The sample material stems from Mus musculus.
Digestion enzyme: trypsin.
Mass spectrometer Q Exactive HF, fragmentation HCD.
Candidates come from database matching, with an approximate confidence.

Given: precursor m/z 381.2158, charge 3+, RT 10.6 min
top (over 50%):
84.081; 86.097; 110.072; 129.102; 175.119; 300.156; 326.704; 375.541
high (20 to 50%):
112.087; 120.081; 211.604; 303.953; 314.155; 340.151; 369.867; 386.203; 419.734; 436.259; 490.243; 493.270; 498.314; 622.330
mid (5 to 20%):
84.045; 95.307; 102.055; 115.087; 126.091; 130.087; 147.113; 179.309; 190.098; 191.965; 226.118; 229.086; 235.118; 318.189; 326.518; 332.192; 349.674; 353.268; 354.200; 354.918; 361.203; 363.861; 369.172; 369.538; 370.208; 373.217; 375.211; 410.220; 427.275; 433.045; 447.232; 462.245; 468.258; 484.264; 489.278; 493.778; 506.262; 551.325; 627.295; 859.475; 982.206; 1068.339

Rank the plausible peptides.
FRGEHALRR [0.98]

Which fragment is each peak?
84.05 [E-H2O immonium] | 86.10 [L/I immonium] | 102.06 [E immonium] | 110.07 [H immonium] | 112.09 [R-NH3 immonium] | 120.08 [F immonium] | 175.12 [y1] | 314.16 [b5(2+)] | 318.19 [y5-NH3(2+)] | 326.70 [y5(2+)] | 332.19 [y8(3+)] | 349.67 [b6(2+)] | 361.20 [b3] | 375.21 [precursor-H2O(3+)] | 375.54 [precursor-NH3(3+)] | 419.73 [y7(2+)] | 427.28 [y3-NH3] | 462.25 [a4] | 484.26 [b8(2+)] | 489.28 [y8-NH3(2+)] | 490.24 [b4] | 498.31 [y4-NH3] | 627.30 [b5]